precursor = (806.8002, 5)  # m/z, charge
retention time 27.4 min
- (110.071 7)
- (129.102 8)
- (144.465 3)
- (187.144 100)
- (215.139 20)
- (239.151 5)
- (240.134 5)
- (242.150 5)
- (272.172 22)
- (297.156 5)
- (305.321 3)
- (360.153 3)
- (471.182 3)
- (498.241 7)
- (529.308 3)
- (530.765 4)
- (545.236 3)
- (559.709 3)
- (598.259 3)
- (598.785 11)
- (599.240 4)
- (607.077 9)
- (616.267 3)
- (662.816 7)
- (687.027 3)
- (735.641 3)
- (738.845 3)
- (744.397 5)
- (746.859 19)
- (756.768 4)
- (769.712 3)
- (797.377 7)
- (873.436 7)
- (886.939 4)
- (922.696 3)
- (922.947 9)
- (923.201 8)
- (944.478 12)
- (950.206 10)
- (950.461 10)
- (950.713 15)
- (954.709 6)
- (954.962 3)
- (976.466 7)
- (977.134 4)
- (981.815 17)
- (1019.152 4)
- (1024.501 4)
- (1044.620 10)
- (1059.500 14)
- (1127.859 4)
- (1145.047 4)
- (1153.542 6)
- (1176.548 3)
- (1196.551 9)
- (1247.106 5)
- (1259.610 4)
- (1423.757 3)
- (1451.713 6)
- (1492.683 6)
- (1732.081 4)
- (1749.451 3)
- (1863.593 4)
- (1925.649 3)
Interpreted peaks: imm H = 110.071, a(2) = 187.144, b(2) = 215.139, internal LQ = 242.150, y(2) = 272.172, internal PAQ = 297.156, internal GSNT = 360.153, y(13)+++ = 498.241, y(4) = 529.308, y(10)++ = 598.785, y(11)++ = 662.816, y(6) = 744.397, y(13)++ = 746.859, y(14)++ = 797.377, y(7) = 873.436, y(8) = 944.478, y(26)+++ = 981.815, y(27)+++ = 1024.501, y(9) = 1059.500, y(10) = 1196.551
Rank 1: TLQGSNTQQKPASNQRPLTQQETPAQHDAESQKEPR at M+1
Confidence in the match: 50%
Close rivals: TLQGSN[Deamidated]TQQKPASNQRPLTQQETPAQHDAESQKEPR [5%]; TLQ[Deamidated]GSNTQQKPASNQRPLTQQETPAQHDAESQKEPR [5%]; TLQGSNTQ[Deamidated]QKPASNQRPLTQQETPAQHDAESQKEPR [5%]
Neutral mass: 4028.965 Da (M+1 peak)

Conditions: Taxon: Homo sapiens. Experimental condition: clinical group: histologically normal; time: adult; material: testis; extract: basic reversed-phase peptide fractionation; method: basic reversed-phase fractionation, LTQ Orbitrap Elite; fraction: 18. Proteins were subjected to digestion with trypsin. Fragmentation was carried out by HCD.